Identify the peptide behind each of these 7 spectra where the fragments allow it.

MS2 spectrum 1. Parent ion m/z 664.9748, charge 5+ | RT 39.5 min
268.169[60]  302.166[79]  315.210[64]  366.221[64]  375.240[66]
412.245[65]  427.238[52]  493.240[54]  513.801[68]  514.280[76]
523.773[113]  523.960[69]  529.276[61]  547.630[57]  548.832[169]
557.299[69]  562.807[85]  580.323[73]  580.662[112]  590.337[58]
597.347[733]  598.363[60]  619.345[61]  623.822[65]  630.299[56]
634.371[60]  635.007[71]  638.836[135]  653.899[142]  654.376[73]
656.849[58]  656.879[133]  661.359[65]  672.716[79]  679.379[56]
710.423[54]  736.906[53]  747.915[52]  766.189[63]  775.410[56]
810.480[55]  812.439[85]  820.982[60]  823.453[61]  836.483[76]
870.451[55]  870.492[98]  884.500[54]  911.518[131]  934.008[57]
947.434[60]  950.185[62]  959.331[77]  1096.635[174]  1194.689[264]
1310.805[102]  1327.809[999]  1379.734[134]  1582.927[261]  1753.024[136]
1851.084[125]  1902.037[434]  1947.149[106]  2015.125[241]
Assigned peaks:
1096.635: y9
548.832: y9^2
366.221: y9^3
597.347: y10^2
653.899: y11^2
710.423: y12^2
1582.927: y13
1753.024: y15
1947.149: y17
619.345: b10^2
580.323: b15^3
1902.037: b16
2015.125: b17
911.518: y7-NH3
1194.689: y20-H2O^2
268.169: int PAV
427.238: int SKPN
557.299: int H[Carbamidomethyl]KHP
580.662: b15^3 M+1
Candidate: FISKPNEVH[Carbamidomethyl]KHPPAVYLLPPAREQLNLR
Probability: 0.10
Close rivals: FISK[Carbamidomethyl]PNEVHKHPPAVYLLPPAREQLNLR [0.10]; FISKPNEVHK[Carbamidomethyl]HPPAVYLLPPAREQLNLR [0.10]; [Carbamidomethyl]-FISKPNEVHKHPPAVYLLPPAREQLNLR [0.05]

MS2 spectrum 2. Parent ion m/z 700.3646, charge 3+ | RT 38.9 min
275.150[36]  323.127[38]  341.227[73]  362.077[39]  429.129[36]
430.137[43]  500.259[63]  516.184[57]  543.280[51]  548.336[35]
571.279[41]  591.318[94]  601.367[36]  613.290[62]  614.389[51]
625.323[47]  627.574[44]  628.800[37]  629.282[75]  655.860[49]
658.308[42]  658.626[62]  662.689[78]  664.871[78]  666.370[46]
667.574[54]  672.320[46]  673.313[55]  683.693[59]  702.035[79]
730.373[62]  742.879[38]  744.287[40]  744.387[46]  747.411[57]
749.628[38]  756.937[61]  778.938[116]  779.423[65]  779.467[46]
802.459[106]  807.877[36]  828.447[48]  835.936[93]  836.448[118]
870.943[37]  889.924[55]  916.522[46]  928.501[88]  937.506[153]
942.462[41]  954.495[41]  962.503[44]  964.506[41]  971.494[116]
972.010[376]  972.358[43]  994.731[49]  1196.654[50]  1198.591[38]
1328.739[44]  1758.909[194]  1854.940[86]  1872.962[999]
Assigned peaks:
591.318: y5
1328.739: y12
664.871: y12^2
778.938: y14^2
836.448: y15^2
1758.909: y16
1872.962: y17
662.689: y18^3
341.227: b3
543.280: b5
672.320: b6
655.860: y12-H2O^2
870.943: y16-H2O^2
1854.940: y17-H2O
Candidate: IINSDEVQSVVNPIK[Carbamidomethyl]DGSK
Probability: 0.25
Close rivals: IINSDEVQSVVNPIKD[Carbamidomethyl]GSK [0.10]

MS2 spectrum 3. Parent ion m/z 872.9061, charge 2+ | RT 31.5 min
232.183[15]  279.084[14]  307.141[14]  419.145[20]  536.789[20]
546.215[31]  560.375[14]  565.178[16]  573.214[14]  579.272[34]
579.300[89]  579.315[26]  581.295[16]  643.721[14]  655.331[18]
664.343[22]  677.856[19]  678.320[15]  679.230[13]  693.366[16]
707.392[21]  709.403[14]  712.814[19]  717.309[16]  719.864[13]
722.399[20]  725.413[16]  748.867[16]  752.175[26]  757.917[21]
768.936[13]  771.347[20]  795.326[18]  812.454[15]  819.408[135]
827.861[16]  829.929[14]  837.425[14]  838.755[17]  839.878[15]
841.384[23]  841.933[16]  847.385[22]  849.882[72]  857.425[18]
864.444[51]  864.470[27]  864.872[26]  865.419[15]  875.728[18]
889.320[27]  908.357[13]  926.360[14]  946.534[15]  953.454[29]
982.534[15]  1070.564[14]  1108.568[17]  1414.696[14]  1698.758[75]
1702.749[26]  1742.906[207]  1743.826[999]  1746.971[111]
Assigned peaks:
579.300: y5
707.392: y6
1070.564: y9
546.215: b5
Candidate: SDDQ[Deamidated]VESYIKPSYGR
Probability: 0.25
Close rivals: SDDQVESYIKPSYGR as its M+1 isotope [0.05]

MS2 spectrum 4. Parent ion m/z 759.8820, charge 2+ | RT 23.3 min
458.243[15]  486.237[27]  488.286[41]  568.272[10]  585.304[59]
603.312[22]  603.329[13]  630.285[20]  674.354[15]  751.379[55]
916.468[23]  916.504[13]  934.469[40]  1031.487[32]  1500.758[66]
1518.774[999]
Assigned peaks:
488.286: y5
603.312: y6
674.354: y7
934.469: y9
486.237: b4
585.304: b5
916.468: b8
1031.487: b9
630.285: b12^2
568.272: b5-NH3
751.379: precursor-NH3^2
1518.774: precursor
Candidate: AREEVPYAN[Deamidated]GNGLK
Probability: 0.90
Calculated mass: 1517.7474 Da
Cleavages seen: 6 of 13

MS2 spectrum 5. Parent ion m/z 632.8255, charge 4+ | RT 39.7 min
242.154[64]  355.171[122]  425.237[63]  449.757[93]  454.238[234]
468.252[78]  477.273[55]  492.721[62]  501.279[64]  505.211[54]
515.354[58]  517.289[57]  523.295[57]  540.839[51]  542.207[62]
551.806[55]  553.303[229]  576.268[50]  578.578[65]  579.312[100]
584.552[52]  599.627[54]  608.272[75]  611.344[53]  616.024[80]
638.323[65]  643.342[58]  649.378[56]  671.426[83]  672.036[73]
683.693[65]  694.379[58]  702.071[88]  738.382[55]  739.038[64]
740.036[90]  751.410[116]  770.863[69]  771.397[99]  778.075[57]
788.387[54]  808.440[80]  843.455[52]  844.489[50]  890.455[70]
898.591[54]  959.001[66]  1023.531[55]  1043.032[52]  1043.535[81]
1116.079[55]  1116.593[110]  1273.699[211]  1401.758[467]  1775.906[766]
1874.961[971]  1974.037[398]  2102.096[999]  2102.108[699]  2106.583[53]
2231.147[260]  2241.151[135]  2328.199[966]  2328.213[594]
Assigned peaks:
671.426: y6
1273.699: y11
425.237: y11^3
468.252: y12^3
751.410: y13^2
501.279: y13^3
808.440: y14^2
1775.906: y15
1874.961: y16
1974.037: y17
2102.096: y19
2231.147: y20
1116.079: y20^2
2328.199: y21
1043.032: y19-NH3^2
454.238: int PEGAV
553.303: int PEGAVV
1043.535: y19-NH3^2 M+1
Candidate: SIPEGAVVC[Carbamidomethyl]NVEHH[Carbamidomethyl]VGDRGVLAR
Probability: 0.30
Close rivals: SIPEGAVVC[Carbamidomethyl]NVEH[Carbamidomethyl]HVGDRGVLAR [0.30]; SIPEGAVVC[Carbamidomethyl]NVEHHVGD[Carbamidomethyl]RGVLAR [0.10]

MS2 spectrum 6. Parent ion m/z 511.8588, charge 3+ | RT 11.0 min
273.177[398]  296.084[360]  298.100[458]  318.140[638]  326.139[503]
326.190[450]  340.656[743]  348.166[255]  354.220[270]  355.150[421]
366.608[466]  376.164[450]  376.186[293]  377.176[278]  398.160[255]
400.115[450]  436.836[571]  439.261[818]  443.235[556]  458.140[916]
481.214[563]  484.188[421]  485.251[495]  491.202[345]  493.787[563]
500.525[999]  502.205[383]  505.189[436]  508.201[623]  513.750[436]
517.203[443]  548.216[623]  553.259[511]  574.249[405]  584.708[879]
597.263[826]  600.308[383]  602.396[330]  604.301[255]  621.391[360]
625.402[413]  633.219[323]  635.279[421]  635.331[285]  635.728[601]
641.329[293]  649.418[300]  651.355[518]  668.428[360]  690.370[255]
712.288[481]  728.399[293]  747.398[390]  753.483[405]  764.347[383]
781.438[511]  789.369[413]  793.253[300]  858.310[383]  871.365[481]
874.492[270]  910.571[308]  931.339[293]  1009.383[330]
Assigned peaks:
376.164: y2
548.216: y4
584.708: y8^2
348.166: b3-H2O
508.201: b4-H2O
Candidate: EVHC[Carbamidomethyl]HC[Carbamidomethyl]YGDYH[Carbamidomethyl]
Probability: 0.40

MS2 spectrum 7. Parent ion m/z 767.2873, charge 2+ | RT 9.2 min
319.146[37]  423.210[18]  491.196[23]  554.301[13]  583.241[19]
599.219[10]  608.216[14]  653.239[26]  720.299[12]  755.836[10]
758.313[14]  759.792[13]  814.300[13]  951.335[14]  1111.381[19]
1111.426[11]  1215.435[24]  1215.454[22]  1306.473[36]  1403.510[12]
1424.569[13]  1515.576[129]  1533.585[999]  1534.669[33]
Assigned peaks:
319.146: y2
491.196: y4
814.300: y6
951.335: y7
1111.381: y8
653.239: y9^2
423.210: b3
583.241: b4
720.299: b5
1215.435: b9
608.216: b9^2
599.219: b9-H2O^2
1533.585: precursor
Candidate: EVH[Carbamidomethyl]C[Carbamidomethyl]HC[Carbamidomethyl]YGDYH
Probability: 0.40

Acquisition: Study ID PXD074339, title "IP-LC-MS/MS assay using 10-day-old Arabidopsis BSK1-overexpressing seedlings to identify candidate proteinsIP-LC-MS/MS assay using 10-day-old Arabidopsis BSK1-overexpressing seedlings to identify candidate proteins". organism=Arabidopsis thaliana. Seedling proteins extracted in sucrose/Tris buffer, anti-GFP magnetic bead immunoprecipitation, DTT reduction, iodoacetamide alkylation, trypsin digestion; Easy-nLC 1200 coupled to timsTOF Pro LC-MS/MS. Recorded for this sample: material: seedlings; time: 10 days; extract: anti-GFP immunoprecipitation. The sample was digested using trypsin. For these measurements the instrument was timsTOF Pro and fragmentation was done by CID.